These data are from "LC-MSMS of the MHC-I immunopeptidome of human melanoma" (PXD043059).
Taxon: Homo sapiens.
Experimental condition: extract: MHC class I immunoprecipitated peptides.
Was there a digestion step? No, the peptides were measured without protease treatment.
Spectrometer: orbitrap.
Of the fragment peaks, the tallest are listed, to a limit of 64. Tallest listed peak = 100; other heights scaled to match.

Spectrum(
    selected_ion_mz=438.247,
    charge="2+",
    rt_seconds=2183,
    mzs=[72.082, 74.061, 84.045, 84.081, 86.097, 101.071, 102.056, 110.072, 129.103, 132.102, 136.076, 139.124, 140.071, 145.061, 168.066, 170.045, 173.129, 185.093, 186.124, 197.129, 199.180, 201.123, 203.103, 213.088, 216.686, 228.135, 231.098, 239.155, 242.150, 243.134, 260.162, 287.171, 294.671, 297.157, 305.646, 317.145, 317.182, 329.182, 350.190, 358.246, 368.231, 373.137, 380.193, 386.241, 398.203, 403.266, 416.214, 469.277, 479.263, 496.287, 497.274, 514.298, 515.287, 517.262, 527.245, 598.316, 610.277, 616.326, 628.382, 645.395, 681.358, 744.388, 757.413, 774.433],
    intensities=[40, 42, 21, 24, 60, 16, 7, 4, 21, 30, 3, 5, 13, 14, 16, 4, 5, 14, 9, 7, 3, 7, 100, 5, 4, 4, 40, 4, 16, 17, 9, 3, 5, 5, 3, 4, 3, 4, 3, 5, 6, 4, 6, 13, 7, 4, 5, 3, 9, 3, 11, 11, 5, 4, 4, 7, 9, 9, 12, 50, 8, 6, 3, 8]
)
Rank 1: TEGKTVQI (prob. 99%)
Modified residues: none
Elemental formula: C37H66N10O14
Explained intensity: 70%
Cleavages seen: 6 of 7
Species: Homo sapiens
Neutral mass: 874.479 Da
Order not shown by the fragments: G3-K4
Assignments:
ion	m/z
immonium V	72.082
a(1)+	74.061
immonium E-H2O	84.045
immonium K-NH3	84.081
immonium L/I	86.097
immonium Q	101.071
immonium E	102.056
y(1)+	132.102
int. TV-CO	173.129
int. GK	186.124
int. TV	201.123
a(2)+	203.103
b(2)-H2O+	213.088
int. VQ	228.135
b(2)+	231.098
y(2)-H2O+	242.150
y(2)-NH3+	243.134
y(2)+	260.162
int. GKT	287.171
int. TVQ	329.182
int. GKTV	386.241
b(4)-H2O+	398.203
b(4)+	416.214
b(5)+	517.262
b(6)-H2O+	598.316
b(6)+	616.326
y(6)+	645.395
b(7)+	744.388
y(7)-NH3+	757.413
y(7)+	774.433